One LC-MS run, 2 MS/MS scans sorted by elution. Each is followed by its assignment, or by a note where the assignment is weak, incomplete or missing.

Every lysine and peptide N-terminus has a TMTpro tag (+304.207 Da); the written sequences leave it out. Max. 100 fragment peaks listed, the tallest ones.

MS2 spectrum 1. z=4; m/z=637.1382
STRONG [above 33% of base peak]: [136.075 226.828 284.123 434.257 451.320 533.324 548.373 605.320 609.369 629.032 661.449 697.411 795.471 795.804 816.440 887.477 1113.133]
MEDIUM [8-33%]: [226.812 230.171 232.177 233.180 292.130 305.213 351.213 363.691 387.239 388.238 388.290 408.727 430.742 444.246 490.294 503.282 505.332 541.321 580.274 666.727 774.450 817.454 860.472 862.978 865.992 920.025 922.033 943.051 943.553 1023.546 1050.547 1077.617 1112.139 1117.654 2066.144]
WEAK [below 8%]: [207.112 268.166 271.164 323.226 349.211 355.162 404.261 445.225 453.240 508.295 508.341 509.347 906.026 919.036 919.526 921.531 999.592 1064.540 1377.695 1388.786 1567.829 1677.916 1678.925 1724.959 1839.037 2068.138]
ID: ENEKDLKDIPK 30%
Explained peaks: tag ion = 305.213; b1 = 434.257; y1 = 451.320; y2 = 548.373; b8^3+ = 629.032; y3 = 661.449; b9^3+ = 666.727; b8^2+ = 943.051; b8^2+ iso1 = 943.553; b9^2+ = 999.592

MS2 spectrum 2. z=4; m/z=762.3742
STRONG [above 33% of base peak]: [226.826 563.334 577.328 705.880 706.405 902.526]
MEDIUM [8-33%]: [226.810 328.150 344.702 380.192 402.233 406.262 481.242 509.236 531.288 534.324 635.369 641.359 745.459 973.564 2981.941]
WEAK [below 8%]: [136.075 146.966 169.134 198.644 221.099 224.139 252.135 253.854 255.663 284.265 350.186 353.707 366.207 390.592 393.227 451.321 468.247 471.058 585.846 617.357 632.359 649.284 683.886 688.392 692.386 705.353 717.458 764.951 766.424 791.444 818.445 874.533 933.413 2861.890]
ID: unknown

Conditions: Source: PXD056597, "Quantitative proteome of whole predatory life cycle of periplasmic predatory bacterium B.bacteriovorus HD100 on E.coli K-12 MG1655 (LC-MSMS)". Taxonomy: Bdellovibrio bacteriovorus HD100. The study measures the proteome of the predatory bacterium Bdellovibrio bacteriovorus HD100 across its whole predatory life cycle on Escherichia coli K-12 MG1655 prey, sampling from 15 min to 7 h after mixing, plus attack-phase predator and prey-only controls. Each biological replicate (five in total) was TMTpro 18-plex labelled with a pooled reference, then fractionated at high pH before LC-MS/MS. Conditions of this sample: strain: HD100 and K-12 MG1655; material: cell pellet; genotype: wild type; medium: Ca/HEPES buffer. The peptides come from proteins digested with trypsin. Instrument | Orbitrap Fusion Lumos.